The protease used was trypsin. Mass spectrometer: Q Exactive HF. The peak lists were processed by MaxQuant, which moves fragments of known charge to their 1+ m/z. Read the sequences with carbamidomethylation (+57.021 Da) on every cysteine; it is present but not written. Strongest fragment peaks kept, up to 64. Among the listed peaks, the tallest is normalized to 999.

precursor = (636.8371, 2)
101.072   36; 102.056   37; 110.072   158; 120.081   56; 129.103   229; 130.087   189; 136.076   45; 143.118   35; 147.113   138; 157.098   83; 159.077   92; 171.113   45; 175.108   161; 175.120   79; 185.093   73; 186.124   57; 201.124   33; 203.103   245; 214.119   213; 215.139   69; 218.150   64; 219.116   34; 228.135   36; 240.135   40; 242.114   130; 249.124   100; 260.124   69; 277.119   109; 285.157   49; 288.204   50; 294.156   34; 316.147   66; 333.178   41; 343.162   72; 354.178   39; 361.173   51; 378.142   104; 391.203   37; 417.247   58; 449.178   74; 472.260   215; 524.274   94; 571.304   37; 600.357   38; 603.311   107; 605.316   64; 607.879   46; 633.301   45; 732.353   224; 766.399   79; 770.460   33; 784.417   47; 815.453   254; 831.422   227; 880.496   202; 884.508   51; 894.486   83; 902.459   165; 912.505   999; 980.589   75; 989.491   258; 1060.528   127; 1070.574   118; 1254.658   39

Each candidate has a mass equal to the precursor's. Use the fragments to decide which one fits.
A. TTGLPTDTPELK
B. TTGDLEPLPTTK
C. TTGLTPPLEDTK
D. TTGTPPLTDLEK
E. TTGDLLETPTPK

D
Ion matches (b and y): 5 for A, 4 for B, 6 for C, 8 for D and 5 for E.

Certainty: 0.99
Marked peaks: 102.06 = immonium E | 129.10 = y1-H2O | 130.09 = y1-NH3 | 147.11 = y1 | 175.11 = a2 | 185.09 = b2-H2O | 203.10 = b2 | 242.11 = b3-H2O | 260.12 = b3 | 333.18 = a4 | 343.16 = b4-H2O | 361.17 = b4 | 524.27 = PPLTD internal | 605.32 = y5 | 815.45 = y7 | 894.49 = y8-H2O | 912.51 = y8 | 1070.57 = y10